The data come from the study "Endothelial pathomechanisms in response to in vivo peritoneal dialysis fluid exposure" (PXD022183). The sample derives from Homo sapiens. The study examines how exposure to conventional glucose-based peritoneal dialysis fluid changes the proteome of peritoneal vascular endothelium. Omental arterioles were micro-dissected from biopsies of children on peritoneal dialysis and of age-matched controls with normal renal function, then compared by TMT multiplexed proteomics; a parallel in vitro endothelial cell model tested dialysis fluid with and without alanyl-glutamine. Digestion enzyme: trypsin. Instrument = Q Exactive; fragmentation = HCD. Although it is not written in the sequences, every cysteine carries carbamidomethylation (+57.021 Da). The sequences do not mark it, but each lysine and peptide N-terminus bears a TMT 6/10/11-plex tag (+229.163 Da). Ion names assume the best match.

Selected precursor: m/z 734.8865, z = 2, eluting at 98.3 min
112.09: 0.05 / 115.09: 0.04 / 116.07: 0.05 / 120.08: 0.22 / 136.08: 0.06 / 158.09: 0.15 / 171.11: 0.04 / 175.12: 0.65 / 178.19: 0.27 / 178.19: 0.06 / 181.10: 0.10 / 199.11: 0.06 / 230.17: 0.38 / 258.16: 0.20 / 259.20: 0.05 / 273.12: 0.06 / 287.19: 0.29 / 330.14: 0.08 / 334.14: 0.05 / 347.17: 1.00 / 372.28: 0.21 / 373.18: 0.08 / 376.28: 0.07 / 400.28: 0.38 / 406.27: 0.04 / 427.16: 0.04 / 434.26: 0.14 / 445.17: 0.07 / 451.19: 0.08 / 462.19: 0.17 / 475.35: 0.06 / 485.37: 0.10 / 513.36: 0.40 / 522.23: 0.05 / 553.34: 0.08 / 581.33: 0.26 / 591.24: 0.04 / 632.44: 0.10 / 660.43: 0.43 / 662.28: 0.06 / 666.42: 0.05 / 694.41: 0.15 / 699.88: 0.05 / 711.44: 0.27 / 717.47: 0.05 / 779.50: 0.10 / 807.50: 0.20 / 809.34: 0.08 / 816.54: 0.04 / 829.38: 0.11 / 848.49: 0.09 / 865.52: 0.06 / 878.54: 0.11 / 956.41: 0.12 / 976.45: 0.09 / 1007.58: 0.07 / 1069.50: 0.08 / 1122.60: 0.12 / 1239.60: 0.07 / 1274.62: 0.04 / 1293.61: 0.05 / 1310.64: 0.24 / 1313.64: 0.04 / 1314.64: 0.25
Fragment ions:
175.12 y1 +R
347.17 y3 +GD
462.19 y4 +N[Deamidated]
591.24 y5 +E
662.28 y6 +A
809.34 y7 +F
956.41 y8 +F
1069.50 y9 +L
287.19 b1 +G
400.28 b2 +L
513.36 b3 +L
660.43 b4 +F
807.50 b5 +F
878.54 b6 +A
1007.58 b7 +E
1122.60 b8 +N[Deamidated]
158.09 y1-NH3
273.12 y2-NH3
330.14 y3-NH3
445.17 y4-NH3
259.20 a1
372.28 a2
485.37 a3
632.44 a4
779.50 a5
112.09 R-NH3 immonium
120.08 F immonium
230.17 whole tag
Hits:
1) GLLFFAEN[Deamidated]GDR (confidence 0.99)
Formula: C64[13C]4H102N15[15N]O20
Theoretical neutral mass: 1467.7561 Da
Share of listed intensity explained: 62%
Cleavages seen: 9 of 10
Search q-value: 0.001
Observed mass: 1467.758 Da
Residues the ladder does not order: G9-D10